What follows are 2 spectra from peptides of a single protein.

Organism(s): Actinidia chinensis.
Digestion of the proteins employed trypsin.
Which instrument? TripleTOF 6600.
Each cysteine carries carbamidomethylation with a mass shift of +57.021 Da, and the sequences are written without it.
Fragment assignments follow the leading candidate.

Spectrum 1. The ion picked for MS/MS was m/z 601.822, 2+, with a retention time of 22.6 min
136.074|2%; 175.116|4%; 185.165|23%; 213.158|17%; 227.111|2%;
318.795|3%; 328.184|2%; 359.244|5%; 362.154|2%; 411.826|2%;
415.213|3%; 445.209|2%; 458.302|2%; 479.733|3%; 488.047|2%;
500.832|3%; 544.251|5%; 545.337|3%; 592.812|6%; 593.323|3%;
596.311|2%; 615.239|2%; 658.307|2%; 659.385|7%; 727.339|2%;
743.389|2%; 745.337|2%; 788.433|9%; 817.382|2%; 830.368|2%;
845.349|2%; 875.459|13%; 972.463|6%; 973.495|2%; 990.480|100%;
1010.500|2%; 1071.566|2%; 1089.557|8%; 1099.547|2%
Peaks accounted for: 175.12 y1 +R; 359.24 y3 +AI; 458.30 y4 +V; 545.34 y5 +S; 659.39 y6 +N; 788.43 y7 +E; 875.46 y8 +S; 990.48 y9 +D; 1089.56 y10 +V; 213.16 b2 +LV; 328.18 b3 +D; 415.21 b4 +S; 544.25 b5 +E; 658.31 b6 +N; 745.34 b7 +S; 972.46 y9-H2O; 727.34 b7-H2O; 1010.50 b10-H2O; 185.17 a2; 592.81 prec-H2O++
Proposed peptides:
* LVDSENSVAIR	0.99

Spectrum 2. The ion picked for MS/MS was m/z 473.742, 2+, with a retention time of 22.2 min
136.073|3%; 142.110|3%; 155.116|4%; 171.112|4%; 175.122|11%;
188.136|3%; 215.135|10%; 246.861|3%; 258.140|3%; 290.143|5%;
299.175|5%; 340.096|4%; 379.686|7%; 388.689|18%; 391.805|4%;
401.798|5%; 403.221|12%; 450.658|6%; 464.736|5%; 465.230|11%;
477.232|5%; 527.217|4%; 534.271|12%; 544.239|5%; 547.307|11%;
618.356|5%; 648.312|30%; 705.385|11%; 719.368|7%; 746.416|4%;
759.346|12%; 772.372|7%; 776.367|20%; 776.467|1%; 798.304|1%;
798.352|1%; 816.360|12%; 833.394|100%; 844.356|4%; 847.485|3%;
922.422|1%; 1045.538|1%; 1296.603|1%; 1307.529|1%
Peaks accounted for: 175.12 y1 +R; 290.14 y2 +D; 534.27 y4 +ML; 648.31 y5 +N; 776.37 y6 +Q; 388.69 y6++; 833.39 y7 +G; 171.11 b2 +IG; 299.18 b3 +Q; 772.37 b7; 759.35 y6-NH3; 379.69 y6-H2O++; 816.36 y7-NH3; 464.74 prec-H2O++; 465.23 prec-NH3++
Proposed peptides:
* IGQNMLDR	0.99

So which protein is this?
Protein TPLATE like (CEY00_Acc02483, A0A2R6RZ23).

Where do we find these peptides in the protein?
IGQNMLDR (169-176), LVDSENSVAIR (208-218).

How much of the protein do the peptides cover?
They cover 19 of 1167 residues (2%).